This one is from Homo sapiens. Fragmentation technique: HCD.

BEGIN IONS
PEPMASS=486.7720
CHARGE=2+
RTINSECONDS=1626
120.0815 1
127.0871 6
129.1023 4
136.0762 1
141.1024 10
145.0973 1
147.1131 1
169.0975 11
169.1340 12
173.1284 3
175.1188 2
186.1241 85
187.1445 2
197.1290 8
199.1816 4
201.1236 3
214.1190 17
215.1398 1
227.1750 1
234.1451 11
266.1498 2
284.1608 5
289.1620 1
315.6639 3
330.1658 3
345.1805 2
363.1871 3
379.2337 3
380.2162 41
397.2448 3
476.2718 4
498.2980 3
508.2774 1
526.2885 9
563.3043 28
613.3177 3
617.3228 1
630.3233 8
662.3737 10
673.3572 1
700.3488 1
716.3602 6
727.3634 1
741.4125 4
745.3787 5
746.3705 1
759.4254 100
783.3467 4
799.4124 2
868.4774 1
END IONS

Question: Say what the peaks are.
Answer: 129.1023 = y1-H2O; 147.1131 = y1; 169.1340 = internal VP-CO; 173.1284 = internal SL-CO; 186.1241 = a2; 197.1290 = internal VP; 201.1236 = internal SL; 214.1190 = b2; 234.1451 = y2; 266.1498 = internal PVS-H2O; 284.1608 = internal PVS; 330.1658 = internal SLE; 345.1805 = y3-H2O; 363.1871 = y3; 380.2162 = y7(2+); 397.2448 = internal PVSL; 476.2718 = y4; 526.2885 = internal PVSLE; 563.3043 = y5; 613.3177 = internal PVSLES; 662.3737 = y6; 741.4125 = y7-H2O; 759.4254 = y7

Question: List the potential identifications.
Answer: NVPVSLESK (99%)